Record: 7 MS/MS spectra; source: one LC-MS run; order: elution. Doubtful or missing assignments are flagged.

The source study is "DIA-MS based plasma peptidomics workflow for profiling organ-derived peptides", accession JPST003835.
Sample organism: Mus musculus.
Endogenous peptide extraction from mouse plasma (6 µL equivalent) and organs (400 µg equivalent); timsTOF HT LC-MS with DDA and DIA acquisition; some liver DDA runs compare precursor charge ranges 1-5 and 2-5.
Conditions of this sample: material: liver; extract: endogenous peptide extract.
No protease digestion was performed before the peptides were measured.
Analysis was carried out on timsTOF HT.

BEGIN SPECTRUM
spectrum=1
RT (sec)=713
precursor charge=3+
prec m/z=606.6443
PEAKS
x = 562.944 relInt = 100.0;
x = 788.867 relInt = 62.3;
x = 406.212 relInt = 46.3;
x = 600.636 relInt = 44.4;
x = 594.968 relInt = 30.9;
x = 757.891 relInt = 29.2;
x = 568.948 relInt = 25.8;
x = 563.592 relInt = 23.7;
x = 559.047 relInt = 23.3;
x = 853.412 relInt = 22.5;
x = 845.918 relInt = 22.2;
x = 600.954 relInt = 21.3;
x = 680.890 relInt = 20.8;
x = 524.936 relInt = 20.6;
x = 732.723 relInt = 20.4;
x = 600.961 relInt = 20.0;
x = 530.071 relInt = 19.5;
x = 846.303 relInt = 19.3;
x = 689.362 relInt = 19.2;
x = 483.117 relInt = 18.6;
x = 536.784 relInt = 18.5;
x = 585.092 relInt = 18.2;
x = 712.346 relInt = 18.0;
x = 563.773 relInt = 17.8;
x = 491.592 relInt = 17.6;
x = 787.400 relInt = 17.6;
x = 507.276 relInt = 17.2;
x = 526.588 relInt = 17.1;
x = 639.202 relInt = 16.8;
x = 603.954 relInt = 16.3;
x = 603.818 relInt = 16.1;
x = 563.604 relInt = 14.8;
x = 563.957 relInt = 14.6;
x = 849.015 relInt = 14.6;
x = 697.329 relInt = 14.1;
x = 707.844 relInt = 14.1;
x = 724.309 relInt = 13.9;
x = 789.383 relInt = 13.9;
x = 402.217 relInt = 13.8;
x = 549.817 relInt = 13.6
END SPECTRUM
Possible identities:
* KLKETEYDVRDHGDL - 0.90
Modifications: none | Precursor error: +8.5 ppm | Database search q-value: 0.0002 | Precursor neutral mass: 1816.911 Da
Peak labels: [(712.346, "y6"), (406.212, "y7++"), (788.867, "y13++"), (689.362, "b11++"), (757.891, "b12++")]

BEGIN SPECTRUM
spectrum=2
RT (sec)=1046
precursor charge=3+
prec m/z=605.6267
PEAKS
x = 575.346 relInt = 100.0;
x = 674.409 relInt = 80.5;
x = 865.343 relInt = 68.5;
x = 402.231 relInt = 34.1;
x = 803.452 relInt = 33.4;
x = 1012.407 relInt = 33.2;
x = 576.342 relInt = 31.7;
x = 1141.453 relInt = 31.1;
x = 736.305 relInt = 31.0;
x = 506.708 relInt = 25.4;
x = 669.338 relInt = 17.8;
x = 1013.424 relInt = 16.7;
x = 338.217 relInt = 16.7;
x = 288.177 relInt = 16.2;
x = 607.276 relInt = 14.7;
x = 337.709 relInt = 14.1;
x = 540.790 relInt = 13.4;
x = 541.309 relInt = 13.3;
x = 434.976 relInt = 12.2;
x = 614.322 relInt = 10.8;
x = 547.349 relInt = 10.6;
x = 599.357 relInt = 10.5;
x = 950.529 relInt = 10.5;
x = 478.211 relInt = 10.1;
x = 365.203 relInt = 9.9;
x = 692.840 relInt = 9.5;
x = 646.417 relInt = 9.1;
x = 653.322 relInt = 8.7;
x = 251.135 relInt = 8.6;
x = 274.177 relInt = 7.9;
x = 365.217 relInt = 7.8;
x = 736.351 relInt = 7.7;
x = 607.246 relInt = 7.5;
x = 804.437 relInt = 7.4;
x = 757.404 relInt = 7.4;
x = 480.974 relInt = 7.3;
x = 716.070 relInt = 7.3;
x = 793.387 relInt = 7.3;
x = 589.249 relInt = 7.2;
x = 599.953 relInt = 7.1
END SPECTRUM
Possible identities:
* RHAPLVEFEEEESDK - 0.99
Modifications: none | Precursor error: +5.5 ppm | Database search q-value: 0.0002 | Precursor neutral mass: 1813.858 Da
Peak labels: [(478.211, "y4"), (607.246, "y5"), (736.305, "y6"), (865.343, "y7"), (1012.407, "y8"), (506.708, "y8++"), (1141.453, "y9"), (365.203, "b3"), (575.346, "b5"), (288.177, "b5++"), (674.409, "b6"), (337.709, "b6++"), (803.452, "b7"), (402.231, "b7++"), (950.529, "b8"), (669.338, "b11++"), (589.249, "y5-H2O"), (547.349, "a5"), (646.417, "a6"), (599.953, "precursor-NH3+++")]

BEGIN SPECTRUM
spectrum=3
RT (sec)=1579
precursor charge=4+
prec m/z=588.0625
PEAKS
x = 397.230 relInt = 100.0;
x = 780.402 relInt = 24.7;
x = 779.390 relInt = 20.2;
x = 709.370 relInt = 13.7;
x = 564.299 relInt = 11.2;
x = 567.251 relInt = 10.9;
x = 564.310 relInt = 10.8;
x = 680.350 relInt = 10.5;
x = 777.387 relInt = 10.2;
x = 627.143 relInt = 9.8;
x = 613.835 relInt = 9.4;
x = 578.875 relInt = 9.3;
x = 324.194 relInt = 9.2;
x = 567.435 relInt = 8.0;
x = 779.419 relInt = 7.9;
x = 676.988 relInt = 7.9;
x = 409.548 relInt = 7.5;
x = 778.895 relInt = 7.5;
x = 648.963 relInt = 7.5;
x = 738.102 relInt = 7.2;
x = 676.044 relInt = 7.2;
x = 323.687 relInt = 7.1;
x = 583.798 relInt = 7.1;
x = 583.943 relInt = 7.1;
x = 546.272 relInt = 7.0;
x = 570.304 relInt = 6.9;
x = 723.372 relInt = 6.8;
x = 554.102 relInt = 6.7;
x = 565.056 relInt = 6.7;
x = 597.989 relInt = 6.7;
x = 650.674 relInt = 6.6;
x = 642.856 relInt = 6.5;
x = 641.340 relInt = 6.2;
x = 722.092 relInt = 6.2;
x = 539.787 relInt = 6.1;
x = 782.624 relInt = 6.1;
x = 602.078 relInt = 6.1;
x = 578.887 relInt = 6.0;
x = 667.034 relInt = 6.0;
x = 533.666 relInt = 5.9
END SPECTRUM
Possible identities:
* APRSPAEAPLHVQSDPRRAFF - 0.90
Modifications: none | Precursor error: +3.0 ppm | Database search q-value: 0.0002 | Precursor neutral mass: 2348.221 Da
Peak labels: [(397.230, "y6++"), (680.350, "y11++"), (570.304, "y20++++"), (709.370, "b7"), (780.402, "b8"), (564.299, "b11++"), (613.835, "b12++"), (778.895, "b15++"), (583.798, "precursor-NH3++++")]

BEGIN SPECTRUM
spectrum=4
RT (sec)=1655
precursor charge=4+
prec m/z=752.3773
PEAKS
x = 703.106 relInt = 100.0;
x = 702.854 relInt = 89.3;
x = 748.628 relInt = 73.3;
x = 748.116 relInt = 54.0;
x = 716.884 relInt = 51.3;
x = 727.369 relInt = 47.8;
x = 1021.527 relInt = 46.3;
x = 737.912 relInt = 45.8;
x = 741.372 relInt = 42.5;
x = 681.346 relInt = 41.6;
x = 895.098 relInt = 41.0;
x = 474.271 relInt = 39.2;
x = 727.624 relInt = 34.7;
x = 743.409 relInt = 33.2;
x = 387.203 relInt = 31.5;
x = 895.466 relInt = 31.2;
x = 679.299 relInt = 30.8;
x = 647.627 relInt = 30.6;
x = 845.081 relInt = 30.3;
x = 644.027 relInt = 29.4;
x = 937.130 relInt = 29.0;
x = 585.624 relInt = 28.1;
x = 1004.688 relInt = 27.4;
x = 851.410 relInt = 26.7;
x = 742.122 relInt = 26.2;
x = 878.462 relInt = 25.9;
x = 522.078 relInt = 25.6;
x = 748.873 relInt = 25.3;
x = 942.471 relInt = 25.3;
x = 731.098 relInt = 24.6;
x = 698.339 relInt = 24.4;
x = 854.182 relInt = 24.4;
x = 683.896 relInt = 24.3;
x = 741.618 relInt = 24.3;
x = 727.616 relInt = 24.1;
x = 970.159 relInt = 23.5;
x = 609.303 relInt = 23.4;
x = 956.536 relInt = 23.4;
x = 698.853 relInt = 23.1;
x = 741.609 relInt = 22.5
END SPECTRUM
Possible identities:
* TPKFDQTFSAEWHQWKSTHRRLYG - 0.60
* another sequence or form - 0.40
Precursor neutral mass: 3005.480 Da
Peak labels: [(942.471, "y14++"), (1021.527, "y16++"), (681.346, "y16+++"), (845.081, "y20+++"), (702.854, "y22++++"), (474.271, "b4"), (748.116, "precursor-NH3++++"), (703.106, "y22++++ iso1")]

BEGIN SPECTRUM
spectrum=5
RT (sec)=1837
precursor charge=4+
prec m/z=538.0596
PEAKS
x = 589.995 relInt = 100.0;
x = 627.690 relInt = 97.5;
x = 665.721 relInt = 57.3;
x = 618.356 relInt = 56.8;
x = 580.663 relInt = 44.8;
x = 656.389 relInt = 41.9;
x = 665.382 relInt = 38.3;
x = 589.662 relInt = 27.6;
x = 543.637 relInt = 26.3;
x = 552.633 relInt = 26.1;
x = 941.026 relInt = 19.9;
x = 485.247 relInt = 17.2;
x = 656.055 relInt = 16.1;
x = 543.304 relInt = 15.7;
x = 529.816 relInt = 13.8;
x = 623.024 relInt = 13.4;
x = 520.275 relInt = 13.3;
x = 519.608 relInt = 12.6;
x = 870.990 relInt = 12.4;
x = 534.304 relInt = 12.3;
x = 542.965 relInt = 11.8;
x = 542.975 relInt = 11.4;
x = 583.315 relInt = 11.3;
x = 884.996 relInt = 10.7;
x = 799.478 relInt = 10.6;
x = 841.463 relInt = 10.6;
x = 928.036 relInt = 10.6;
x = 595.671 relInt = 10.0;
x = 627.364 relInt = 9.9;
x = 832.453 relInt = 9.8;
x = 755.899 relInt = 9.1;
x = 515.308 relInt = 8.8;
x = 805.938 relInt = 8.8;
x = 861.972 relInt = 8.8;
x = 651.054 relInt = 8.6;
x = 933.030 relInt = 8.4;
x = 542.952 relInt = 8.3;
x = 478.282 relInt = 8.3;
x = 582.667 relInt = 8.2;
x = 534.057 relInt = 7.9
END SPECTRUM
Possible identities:
* RETRPGSGQPVRFSVLLLH - 0.90
Modifications: none | Precursor error: +8.2 ppm | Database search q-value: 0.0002 | Precursor neutral mass: 2148.209 Da
Peak labels: [(543.304, "b4"), (485.247, "b9++"), (583.315, "b11++"), (589.995, "b16+++"), (941.026, "b17++"), (627.690, "b17+++"), (665.382, "b18+++"), (515.308, "a4"), (665.721, "b18+++ iso1")]

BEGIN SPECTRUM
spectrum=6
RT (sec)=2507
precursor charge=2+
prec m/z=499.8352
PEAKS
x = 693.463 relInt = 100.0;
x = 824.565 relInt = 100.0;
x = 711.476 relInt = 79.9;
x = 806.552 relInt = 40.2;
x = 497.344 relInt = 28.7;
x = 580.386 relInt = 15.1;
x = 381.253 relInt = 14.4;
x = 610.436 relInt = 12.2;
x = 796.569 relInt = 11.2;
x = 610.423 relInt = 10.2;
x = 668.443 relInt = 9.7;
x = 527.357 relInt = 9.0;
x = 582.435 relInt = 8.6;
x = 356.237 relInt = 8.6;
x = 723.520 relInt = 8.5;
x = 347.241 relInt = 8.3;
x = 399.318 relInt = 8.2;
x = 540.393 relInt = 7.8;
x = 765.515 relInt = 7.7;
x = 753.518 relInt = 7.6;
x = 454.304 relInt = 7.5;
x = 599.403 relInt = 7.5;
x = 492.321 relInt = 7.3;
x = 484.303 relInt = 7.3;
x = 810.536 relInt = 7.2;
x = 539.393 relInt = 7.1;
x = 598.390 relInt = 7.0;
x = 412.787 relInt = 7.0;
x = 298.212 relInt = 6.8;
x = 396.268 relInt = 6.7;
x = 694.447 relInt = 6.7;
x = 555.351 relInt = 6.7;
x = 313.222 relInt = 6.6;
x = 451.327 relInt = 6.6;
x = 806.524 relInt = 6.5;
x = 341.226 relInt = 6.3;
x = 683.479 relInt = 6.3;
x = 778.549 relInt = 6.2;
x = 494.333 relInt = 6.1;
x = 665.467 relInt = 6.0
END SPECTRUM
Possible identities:
* AKLLALTLVG - 0.95
Modifications: none | Precursor error: +2.3 ppm | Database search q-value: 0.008 | Precursor neutral mass: 997.656 Da
Peak labels: [(313.222, "b3"), (497.344, "b5"), (610.423, "b6"), (711.476, "b7"), (356.237, "b7++"), (824.565, "b8"), (412.787, "b8++"), (555.351, "y6-H2O"), (668.443, "y7-H2O"), (693.463, "b7-H2O"), (694.447, "b7-NH3"), (347.241, "b7-H2O++"), (806.552, "b8-H2O"), (582.435, "a6"), (683.479, "a7"), (796.569, "a8"), (298.212, "int. LLA")]

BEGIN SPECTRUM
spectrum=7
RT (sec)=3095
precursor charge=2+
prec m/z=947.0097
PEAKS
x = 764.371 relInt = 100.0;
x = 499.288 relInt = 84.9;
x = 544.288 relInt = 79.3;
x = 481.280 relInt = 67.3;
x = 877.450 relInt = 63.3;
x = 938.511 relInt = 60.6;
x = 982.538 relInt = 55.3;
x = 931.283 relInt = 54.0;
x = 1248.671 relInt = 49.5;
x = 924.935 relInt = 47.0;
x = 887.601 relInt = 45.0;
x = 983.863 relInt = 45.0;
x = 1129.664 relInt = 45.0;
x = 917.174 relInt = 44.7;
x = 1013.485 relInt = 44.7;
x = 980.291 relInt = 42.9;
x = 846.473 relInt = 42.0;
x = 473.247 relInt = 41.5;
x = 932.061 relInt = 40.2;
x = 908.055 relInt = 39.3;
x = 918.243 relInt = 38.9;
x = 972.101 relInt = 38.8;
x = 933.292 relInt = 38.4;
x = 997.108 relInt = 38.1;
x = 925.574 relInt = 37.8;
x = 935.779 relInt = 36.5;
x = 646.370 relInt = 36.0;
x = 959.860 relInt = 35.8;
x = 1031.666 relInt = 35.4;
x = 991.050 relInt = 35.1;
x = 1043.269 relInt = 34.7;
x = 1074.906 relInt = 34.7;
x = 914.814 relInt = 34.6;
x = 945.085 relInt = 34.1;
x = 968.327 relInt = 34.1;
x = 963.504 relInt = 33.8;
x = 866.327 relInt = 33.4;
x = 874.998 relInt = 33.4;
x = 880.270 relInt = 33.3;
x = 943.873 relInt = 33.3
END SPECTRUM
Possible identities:
* AGIGTVFGSLIIGYARNPS - 0.80
* LQYLMDINGKIWRRS - 0.05
* another sequence or form - 0.15
Different peptides fit this precursor.
Precursor neutral mass: 1892.005 Da
Peak labels under the best match: [(473.247, "y4"), (544.288, "y5"), (764.371, "y7"), (877.450, "y8"), (499.288, "b6"), (1129.664, "b12"), (481.280, "b6-H2O"), (938.511, "precursor-NH3++")]